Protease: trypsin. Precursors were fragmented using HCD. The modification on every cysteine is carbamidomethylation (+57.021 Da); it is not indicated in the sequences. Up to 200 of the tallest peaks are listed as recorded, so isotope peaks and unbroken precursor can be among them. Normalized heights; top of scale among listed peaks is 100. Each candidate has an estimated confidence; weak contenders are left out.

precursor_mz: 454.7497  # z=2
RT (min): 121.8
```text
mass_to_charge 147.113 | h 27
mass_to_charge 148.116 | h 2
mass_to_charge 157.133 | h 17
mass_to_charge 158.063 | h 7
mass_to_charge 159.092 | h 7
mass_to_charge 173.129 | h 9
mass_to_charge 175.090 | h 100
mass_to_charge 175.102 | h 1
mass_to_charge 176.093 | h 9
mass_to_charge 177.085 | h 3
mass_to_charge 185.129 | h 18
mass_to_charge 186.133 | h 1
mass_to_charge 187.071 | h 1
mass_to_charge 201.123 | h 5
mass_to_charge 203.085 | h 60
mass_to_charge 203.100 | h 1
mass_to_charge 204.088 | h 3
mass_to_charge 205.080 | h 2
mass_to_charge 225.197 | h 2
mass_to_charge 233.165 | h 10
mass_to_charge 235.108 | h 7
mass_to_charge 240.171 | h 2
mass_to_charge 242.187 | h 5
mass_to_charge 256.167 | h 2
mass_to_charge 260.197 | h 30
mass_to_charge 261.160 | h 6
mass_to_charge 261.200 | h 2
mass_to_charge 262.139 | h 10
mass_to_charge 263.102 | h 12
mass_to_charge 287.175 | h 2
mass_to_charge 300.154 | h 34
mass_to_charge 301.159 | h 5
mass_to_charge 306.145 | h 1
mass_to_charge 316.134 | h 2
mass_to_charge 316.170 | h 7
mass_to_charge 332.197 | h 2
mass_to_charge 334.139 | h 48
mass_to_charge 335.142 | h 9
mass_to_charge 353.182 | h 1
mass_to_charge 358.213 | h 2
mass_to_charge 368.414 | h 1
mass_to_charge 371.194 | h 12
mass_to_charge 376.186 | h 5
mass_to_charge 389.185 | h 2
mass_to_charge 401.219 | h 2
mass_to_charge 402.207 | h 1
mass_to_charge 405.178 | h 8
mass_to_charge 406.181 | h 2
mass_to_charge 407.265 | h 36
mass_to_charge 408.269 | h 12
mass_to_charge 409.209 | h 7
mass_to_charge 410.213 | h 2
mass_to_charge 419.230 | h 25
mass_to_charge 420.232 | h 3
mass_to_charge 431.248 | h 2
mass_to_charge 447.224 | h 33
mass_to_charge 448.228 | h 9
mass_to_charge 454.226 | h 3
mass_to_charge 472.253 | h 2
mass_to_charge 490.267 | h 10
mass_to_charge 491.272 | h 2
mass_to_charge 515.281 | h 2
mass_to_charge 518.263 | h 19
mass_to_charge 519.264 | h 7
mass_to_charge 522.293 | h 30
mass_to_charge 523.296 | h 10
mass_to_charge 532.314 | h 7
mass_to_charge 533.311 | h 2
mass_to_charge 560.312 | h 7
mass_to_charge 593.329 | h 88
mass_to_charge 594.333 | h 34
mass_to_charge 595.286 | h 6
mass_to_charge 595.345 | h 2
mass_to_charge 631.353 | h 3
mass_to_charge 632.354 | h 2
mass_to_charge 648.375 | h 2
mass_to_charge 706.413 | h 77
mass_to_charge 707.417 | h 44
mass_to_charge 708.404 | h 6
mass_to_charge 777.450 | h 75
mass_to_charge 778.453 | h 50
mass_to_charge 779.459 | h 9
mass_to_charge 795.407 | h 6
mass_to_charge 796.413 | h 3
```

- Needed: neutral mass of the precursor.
  Neutral mass: 907.485 Da; formula: (m/z − 1.00728) × 2.

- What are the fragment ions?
  147.11 y1; 260.20 y2; 407.27 y3; 522.29 y4; 593.33 y5; 706.41 y6; 777.45 y7; 203.09 b2; 316.17 b3; 242.19 y2-H2O; 175.09 a2; 157.13 AI-CO internal; 185.13 AI internal; 187.07 AD internal; 233.17 FL-CO internal; 235.11 DF-CO internal; 256.17 AIA internal; 261.16 FL internal; 263.10 DF internal; 300.15 IAD internal; 334.14 ADF internal; 371.19 AIAD internal; 376.19 DFL internal; 447.22 IADF internal; 148.12 y1 13C; 176.09 a2 13C; 186.13 AI internal 13C; 204.09 b2 13C; 261.20 y2 13C; 301.16 IAD internal 13C; 335.14 ADF internal 13C; 408.27 y3 13C; 448.23 IADF internal 13C; 523.30 y4 13C; 594.33 y5 13C; 707.42 y6 13C; 778.45 y7 13C; 779.46 y7 13C2

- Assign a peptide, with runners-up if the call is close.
  MAIADFLK [99%]

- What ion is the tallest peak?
  The identity of the m/z 175.090 peak is a2: the first 2 residues (MA), charge 1+, minus CO.

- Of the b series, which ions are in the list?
  b2 and b3.

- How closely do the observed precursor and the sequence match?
  Expected m/z 454.7491; deviation +1.2 ppm.